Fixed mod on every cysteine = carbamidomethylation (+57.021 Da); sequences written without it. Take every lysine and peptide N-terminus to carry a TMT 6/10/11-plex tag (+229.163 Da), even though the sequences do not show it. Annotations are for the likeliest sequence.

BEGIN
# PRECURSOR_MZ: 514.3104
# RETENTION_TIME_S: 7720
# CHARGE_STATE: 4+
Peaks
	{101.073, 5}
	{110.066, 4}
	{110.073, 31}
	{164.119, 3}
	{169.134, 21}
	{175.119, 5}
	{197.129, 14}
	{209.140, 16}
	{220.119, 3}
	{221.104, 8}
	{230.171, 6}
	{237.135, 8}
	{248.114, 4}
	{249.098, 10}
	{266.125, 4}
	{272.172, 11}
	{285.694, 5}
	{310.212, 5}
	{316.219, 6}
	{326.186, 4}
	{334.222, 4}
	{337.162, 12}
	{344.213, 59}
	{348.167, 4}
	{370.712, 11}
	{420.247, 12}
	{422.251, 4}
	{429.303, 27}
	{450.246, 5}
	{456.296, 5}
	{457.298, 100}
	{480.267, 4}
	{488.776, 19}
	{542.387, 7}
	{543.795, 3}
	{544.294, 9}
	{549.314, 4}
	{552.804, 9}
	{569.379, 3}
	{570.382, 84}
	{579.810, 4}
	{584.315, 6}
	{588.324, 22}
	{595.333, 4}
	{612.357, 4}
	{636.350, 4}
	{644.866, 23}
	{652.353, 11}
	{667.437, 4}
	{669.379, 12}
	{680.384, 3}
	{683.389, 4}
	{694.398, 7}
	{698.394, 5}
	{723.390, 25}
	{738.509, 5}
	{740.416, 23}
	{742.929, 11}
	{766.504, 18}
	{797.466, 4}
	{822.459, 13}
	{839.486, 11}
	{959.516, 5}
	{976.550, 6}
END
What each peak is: 101.073 immonium Q, 110.073 immonium H, 169.134 int. PV-CO, 175.119 y1, 197.129 int. PV, 209.140 int. HV-CO, 230.171 tag ion, 237.135 int. HV, 266.125 int. QH, 272.172 y2, 310.212 int. LPV, 316.219 a1, 326.186 y9^3+, 337.162 int. AQH, 344.213 b1, 370.712 y7^2+, 420.247 y8^2+, 429.303 a2, 450.246 int. LAQH, 457.298 b2, 480.267 y9-NH3^2+, 488.776 y9^2+, 542.387 a3, 543.795 y10-H2O^2+, 544.294 y10-NH3^2+, 552.804 y10^2+, 570.382 b3, 579.810 y11-NH3^2+, 588.324 y11^2+, 595.333 y5-NH3, 612.357 y5, 636.350 y12-NH3^2+, 644.866 y12^2+, 652.353 y6-NH3, 667.437 b4, 669.379 y6, 694.398 y13^2+, 723.390 y7-NH3, 738.509 a5, 740.416 y7, 742.929 y14^2+, 766.504 b5, 822.459 y8-NH3, 839.486 y8, 959.516 y9-NH3, 976.550 y9
Sequences that fit:
#1 NLLPVLAQHVAGPSRPR (0.99)
Modified residues: only the fixed ones; Molecular formula: C89[13C]4H157N28[15N]O23; Theoretical neutral mass: 2053.2112 Da; Precursor mass error: +0.6 ppm; Explained intensity: 89%; Taxon: Mus musculus; Measured neutral mass: 2053.212 Da

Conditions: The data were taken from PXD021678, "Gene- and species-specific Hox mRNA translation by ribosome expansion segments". The sample originates from Mus musculus. Conditions of this sample: strain: FVB; material: embryo lysate; time: embryonic day 11.5; extract: 4xS1m aptamer RNA pulldown, RNase A eluate. The peptides result from digestion with trypsin. Instrument = LTQ Orbitrap Elite; fragmentation = HCD.